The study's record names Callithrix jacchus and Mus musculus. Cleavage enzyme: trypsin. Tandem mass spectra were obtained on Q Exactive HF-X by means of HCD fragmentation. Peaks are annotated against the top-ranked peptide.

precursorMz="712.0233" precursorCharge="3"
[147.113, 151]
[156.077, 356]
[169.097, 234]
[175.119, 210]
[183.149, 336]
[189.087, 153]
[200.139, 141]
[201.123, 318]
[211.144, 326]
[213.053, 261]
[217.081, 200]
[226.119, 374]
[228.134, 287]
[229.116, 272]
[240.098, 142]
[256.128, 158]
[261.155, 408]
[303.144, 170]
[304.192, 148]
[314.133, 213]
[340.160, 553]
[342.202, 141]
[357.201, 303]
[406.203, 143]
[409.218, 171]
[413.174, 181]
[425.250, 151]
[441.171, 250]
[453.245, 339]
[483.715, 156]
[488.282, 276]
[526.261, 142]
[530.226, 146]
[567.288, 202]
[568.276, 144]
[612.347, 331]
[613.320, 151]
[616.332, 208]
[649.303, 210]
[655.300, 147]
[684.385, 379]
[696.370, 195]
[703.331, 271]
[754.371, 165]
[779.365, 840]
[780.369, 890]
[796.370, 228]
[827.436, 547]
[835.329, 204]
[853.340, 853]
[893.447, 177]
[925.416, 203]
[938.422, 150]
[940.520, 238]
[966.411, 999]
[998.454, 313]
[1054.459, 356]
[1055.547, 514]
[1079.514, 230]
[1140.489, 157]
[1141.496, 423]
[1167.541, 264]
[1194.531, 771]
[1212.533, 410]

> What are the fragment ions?
y_1+ = 147.113; y_2+ = 261.155; y_4+ = 488.282; y_5+ = 616.332; y_6++ = 357.201; y_7+ = 827.436; y_8+ = 940.520; y_9+ = 1055.547; b_2+ = 217.081; b_4+ = 441.171; b_8+ = 853.340; b_9++ = 483.715; b_10+ = 1079.514; b_11+ = 1194.531; y_6-NH3+ = 696.370; b_8-H2O+ = 835.329; a_2+ = 189.087; a_4+ = 413.174; internal NPQ = 340.160; internal LLD = 342.202; internal LNPQ = 453.245; internal PNSNL = 526.261; internal PQNIN = 567.288

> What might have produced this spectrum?
#1 SESHPNSNLLDLNPQNINK	near certain, 99%

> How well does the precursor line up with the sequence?
Calc. m/z 712.0223, error +1.4 ppm.

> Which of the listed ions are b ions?
b2, b4, b8, b9, b10 and b11.

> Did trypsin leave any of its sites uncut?
Missed sites: 0.